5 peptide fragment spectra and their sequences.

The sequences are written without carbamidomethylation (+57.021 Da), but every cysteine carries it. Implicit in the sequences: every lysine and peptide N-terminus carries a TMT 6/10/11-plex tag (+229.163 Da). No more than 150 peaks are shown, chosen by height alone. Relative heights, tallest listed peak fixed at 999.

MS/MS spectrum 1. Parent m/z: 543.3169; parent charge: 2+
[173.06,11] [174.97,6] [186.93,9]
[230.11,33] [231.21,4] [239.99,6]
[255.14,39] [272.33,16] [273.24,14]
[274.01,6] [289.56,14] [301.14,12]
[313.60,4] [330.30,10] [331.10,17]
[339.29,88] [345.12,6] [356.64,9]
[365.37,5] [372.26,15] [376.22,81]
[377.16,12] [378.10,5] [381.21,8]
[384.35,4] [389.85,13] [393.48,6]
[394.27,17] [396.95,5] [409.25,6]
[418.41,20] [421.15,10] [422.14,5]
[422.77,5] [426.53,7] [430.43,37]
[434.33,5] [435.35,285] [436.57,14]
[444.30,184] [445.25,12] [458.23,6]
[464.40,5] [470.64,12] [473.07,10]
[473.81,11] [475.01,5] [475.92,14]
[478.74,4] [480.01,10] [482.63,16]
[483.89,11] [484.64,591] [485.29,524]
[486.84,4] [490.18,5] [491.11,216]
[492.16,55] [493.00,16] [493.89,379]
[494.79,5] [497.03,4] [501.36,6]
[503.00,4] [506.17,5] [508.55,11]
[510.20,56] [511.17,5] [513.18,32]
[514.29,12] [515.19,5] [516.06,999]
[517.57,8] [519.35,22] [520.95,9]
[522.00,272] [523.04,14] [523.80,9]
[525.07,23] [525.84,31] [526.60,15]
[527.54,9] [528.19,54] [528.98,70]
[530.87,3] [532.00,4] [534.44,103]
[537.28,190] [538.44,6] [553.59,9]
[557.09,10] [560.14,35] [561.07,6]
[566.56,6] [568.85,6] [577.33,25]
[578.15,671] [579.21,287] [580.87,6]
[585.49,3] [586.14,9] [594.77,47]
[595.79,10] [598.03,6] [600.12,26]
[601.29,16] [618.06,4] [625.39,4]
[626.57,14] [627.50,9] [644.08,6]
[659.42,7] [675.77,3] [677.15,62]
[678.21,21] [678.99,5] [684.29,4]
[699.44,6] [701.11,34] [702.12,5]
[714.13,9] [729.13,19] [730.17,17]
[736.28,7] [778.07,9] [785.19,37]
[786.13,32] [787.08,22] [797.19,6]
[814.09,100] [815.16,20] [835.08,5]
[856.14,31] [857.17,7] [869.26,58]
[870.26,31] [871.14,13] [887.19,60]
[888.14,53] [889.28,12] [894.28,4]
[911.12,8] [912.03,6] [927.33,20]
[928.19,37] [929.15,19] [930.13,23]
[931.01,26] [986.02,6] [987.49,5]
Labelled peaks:
- y2-NH3, 255.14
- prec-H2O++, 534.44
First choice: AANASGLPR
Chance of being right: 90%
Calculated monoisotopic mass: 1084.6192 Da
Species: Mus musculus

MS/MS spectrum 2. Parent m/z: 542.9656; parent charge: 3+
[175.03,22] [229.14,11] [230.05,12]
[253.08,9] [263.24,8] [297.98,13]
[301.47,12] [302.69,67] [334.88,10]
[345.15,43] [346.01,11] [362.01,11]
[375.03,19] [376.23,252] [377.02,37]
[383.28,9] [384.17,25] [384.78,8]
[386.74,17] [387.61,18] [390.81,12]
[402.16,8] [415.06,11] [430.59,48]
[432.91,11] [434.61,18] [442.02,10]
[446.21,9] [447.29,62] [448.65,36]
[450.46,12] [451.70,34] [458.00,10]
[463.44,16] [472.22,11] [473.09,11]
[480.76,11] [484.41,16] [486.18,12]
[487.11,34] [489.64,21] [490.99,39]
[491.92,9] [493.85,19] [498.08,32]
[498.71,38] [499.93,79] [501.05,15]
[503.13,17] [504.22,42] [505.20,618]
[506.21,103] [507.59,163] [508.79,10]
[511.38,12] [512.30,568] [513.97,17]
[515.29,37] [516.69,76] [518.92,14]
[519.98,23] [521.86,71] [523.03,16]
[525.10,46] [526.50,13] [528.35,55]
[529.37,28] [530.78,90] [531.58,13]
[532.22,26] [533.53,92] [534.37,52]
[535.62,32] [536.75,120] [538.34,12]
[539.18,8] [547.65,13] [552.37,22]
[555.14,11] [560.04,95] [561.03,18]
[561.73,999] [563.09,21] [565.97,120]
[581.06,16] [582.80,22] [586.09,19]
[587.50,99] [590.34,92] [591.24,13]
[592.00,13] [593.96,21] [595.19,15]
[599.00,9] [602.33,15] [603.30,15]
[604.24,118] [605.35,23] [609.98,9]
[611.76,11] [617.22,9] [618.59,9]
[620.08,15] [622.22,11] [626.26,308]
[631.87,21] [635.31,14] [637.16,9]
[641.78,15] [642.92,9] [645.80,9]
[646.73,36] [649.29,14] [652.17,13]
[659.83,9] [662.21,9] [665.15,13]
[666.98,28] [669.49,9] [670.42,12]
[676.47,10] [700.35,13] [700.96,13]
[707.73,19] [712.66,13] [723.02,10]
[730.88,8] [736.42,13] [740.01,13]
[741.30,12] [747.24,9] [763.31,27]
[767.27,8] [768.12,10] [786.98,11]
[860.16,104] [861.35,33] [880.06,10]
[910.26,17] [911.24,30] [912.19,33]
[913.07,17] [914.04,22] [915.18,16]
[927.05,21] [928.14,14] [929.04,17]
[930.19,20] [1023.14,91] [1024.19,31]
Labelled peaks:
- y1, 376.23
- y2, 505.20
- y3, 604.24
- y4++, 384.17
- y5++, 448.65
- b5, 860.16
- b5++, 430.59
- b6, 1023.14
- b6++, 512.30
- b7++, 561.73
- b8++, 626.26
- prec-H2O+++, 536.75
- y2 isotope, 506.21
- y3 isotope, 605.35
- b5 isotope, 861.35
- b6 isotope, 1024.19
First choice: CLVEEYVEK
Chance of being right: 99%
Calculated monoisotopic mass: 1625.8740 Da
Species: Mus musculus

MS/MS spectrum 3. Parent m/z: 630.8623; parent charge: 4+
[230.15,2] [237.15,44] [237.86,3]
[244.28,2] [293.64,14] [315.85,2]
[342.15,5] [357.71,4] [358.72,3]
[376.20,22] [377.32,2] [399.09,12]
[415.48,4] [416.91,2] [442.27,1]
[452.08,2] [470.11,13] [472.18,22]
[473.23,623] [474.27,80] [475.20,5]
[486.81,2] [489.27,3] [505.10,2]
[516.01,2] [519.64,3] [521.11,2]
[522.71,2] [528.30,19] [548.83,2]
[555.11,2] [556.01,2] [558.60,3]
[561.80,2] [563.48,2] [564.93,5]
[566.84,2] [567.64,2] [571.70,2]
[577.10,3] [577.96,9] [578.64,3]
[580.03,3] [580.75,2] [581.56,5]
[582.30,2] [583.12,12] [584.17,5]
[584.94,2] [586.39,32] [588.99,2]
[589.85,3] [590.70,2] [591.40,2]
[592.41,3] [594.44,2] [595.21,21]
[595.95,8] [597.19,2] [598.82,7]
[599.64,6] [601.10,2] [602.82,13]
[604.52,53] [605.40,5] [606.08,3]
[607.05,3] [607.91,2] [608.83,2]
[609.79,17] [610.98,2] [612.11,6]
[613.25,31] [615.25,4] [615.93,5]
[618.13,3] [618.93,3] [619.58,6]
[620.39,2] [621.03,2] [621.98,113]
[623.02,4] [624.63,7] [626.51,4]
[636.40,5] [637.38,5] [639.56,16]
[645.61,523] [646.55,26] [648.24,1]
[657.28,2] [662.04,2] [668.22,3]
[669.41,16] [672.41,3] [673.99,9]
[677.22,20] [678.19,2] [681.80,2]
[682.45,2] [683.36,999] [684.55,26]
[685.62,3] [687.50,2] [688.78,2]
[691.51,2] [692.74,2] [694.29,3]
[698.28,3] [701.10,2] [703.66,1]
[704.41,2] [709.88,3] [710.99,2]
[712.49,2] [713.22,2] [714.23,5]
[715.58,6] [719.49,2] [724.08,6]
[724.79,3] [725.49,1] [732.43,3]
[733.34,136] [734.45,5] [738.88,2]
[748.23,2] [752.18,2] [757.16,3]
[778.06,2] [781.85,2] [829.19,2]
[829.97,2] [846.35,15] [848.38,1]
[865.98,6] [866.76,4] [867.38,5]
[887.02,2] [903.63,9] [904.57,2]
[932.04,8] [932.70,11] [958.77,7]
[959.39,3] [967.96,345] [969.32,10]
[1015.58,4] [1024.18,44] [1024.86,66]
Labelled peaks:
- y1, 376.20
- y2, 473.23
- y2++, 237.15
- y3, 586.39
- b14++, 967.96
- b15++, 1024.86
- y1 isotope, 377.32
- y2 isotope, 474.27
First choice: QKPPEAEVQPEDGALPK
Chance of being right: 90%
Calculated monoisotopic mass: 2519.4204 Da
Species: Mus musculus

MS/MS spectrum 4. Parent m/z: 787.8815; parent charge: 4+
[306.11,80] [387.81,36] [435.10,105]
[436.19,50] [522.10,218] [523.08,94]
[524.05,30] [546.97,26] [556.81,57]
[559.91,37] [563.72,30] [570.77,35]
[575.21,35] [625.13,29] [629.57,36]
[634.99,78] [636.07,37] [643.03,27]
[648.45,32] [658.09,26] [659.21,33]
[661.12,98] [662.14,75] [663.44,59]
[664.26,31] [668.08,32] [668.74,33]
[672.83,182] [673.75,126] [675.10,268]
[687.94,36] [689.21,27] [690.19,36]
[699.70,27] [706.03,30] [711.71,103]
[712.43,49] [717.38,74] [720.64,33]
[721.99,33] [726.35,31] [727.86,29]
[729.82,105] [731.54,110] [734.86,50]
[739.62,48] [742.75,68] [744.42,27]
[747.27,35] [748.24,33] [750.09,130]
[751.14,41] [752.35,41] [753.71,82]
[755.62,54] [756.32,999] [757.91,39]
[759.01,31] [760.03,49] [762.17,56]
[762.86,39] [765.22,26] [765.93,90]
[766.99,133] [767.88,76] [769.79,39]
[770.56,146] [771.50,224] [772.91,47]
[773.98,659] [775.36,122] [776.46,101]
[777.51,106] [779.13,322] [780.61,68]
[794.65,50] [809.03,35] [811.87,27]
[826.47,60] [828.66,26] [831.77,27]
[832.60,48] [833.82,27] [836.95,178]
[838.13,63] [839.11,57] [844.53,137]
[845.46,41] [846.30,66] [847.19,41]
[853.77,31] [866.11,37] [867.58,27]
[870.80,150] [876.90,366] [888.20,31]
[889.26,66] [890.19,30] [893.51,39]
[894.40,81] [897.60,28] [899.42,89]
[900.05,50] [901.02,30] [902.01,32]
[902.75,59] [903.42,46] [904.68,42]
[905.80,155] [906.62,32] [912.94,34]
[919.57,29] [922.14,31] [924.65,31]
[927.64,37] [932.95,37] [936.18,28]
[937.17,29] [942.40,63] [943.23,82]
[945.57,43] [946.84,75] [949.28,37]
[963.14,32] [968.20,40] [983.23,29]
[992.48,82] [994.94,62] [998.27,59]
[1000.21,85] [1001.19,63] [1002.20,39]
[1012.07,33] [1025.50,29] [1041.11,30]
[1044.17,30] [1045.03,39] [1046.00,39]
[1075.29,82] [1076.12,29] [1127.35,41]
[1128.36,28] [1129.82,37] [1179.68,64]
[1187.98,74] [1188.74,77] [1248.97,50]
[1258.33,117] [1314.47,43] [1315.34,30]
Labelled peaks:
- y3, 435.10
- y4, 522.10
- y5, 634.99
- y6, 750.09
- y8, 1000.21
- y10, 1258.33
- b4, 661.12
- b5, 773.98
- b10++, 672.83
- b17++, 1075.29
- b5-H2O, 756.32
- y7 or y14-H2O++, 836.95
- y4 isotope, 523.08
- y5 isotope, 636.07
- y6 isotope, 751.14
- y8 isotope, 1001.19
First choice: AFVNLPTENELTFNAEEYSDISEMR
Chance of being right: 99%
Calculated monoisotopic mass: 3147.4910 Da
Species: Mus musculus

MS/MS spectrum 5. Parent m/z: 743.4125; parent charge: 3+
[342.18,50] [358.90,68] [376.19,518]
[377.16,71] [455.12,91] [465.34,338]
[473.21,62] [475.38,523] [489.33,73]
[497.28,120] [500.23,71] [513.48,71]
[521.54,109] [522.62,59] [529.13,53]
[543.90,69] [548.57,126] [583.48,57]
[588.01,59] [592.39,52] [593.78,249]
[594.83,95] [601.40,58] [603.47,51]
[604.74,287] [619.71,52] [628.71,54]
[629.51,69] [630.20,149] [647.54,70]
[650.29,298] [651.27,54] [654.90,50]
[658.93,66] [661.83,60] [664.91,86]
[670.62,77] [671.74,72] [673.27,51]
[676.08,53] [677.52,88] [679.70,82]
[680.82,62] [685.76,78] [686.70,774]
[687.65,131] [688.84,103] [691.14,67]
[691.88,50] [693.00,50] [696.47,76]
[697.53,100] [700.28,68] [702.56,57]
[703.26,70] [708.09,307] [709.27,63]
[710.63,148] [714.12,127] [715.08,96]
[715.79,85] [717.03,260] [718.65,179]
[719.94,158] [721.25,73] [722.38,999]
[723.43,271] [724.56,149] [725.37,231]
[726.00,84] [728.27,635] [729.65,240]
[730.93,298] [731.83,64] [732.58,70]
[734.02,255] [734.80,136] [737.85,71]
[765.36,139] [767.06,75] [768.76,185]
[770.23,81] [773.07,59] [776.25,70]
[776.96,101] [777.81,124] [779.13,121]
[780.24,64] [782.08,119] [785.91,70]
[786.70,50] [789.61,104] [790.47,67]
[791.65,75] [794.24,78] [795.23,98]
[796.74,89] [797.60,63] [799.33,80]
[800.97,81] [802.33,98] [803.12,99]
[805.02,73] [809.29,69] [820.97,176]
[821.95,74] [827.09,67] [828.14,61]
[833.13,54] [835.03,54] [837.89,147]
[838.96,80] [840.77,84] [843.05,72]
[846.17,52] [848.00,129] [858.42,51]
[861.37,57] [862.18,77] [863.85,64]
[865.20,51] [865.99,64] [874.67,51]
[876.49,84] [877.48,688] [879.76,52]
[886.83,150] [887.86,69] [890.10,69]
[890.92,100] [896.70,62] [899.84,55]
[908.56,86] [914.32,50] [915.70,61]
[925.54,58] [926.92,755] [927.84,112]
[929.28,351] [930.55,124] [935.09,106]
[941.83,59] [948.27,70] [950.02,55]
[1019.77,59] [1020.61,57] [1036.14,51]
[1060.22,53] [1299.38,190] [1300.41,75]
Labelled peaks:
- y1, 376.19
- y2, 475.38
- y4, 703.26
- y6, 929.28
- y6++, 465.34
- y7++, 521.54
- b2, 455.12
- b8++, 593.78
- b9, 1299.38
- b9++, 650.29
- b12++, 820.97
- b13++, 877.48
- b14++, 926.92
- y1 isotope, 377.16
- b9 isotope, 1300.41
First choice: QPEESLLCLPEDIVK
Chance of being right: 98%
Calculated monoisotopic mass: 2227.2176 Da
Species: Mus musculus

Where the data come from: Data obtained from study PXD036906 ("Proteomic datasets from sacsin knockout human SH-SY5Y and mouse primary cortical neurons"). Organism of origin: Mus musculus. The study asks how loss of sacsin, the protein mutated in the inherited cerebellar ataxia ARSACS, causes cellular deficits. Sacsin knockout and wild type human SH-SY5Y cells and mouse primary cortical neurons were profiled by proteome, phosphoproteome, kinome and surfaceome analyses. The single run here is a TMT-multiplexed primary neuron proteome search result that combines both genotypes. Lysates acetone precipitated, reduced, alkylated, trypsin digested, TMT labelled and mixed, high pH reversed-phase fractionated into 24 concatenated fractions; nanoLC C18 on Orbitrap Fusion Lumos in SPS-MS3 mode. Protease: trypsin. Fragmentation was carried out by CID. MS2 resolution: low (0.5 m/z tolerance).